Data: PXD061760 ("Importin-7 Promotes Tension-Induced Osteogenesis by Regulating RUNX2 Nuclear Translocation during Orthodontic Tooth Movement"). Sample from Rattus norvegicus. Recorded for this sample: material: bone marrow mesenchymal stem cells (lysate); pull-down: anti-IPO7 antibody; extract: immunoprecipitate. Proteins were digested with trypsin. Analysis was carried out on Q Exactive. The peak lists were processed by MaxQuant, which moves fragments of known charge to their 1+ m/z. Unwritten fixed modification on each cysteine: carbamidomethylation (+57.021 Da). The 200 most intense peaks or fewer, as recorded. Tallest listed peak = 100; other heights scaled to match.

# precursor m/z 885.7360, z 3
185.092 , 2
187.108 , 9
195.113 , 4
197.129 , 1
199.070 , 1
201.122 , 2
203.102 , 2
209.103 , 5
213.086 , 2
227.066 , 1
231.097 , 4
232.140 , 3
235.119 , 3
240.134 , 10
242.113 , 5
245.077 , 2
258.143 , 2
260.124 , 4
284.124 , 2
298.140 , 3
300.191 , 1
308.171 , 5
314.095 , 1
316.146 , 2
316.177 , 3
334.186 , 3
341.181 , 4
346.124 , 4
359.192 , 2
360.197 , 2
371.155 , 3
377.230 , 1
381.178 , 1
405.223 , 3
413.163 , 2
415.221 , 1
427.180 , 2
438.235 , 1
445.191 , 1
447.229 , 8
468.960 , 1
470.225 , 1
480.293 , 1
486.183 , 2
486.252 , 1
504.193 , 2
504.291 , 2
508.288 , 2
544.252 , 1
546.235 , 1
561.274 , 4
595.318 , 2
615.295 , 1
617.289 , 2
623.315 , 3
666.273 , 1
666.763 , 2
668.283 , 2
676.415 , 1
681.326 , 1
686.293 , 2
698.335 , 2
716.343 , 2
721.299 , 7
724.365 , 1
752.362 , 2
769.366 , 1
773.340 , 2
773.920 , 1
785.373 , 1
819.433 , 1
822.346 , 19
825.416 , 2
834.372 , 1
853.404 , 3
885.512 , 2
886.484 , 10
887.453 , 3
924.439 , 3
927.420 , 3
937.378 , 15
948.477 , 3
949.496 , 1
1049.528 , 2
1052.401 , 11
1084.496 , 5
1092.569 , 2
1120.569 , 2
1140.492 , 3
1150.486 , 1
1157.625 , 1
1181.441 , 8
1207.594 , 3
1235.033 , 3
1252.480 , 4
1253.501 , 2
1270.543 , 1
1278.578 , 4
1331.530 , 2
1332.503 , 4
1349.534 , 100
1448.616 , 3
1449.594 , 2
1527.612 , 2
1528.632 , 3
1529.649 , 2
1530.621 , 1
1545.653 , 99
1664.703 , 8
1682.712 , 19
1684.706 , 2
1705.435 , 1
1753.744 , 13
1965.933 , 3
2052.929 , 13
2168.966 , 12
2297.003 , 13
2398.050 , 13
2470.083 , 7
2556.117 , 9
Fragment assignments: 232.140 y2 | 360.197 y3 | 447.229 y4 | 561.274 y5 | 721.299 y6 | 822.346 y7 | 937.378 y8 | 1052.401 y9 | 1181.441 y10 | 1252.480 y11 | 1349.534 y12 | 1448.616 y13 | 1545.653 y14 | 773.340 y14^2 | 1682.712 y15 | 1753.744 y16 | 2052.929 y19 | 1084.496 y20^2 | 2297.003 y21 | 2398.050 y22 | 1235.033 y23^2 | 2556.117 y24 | 1278.578 y24^2 | 187.108 b2 | 258.143 b3 | 359.192 b4 | 1207.594 b12 | 544.252 y5-17 | 1331.530 y12-18 | 1332.503 y12-17 | 666.273 y12-18^2 | 666.763 y12-17^2 | 1528.632 y14-17 | 1664.703 y15-18 | 1140.492 y21-17^2 | 240.134 b3-18 | 341.181 b4-18 | 470.225 b5-18 | 785.373 b8-18 | 197.129 internal PV | 201.122 internal SL | 203.102 internal TE-28 | 209.103 internal AH | 213.086 internal TE-18 | 227.066 internal EN[Deamidated]-18 | 231.097 internal TE | 235.119 internal HP | 242.113 internal SAT-18 | 245.077 internal EN[Deamidated] | 260.124 internal SAT | 298.140 internal PAE | 300.191 internal SLV | 308.171 internal VAH | 334.186 internal HPV | 346.124 internal TEN[Deamidated] | 405.223 internal VAHP | 413.163 internal PAED | 445.191 internal EN[Deamidated]SL | 1529.649 y14-17 M+1
Peptide: VSATEN[Deamidated]SLVAHPVPAEDDTCNSQGR, probability 95%
Mods: deamidation on N6
Theoretical neutral mass: 2654.1878 Da
Mass error: -0.6 ppm
Explained intensity: 78%
Cleavages seen: 21 of 24
Species: Rattus norvegicus
Order taken from the database: S7-V9, G24-R25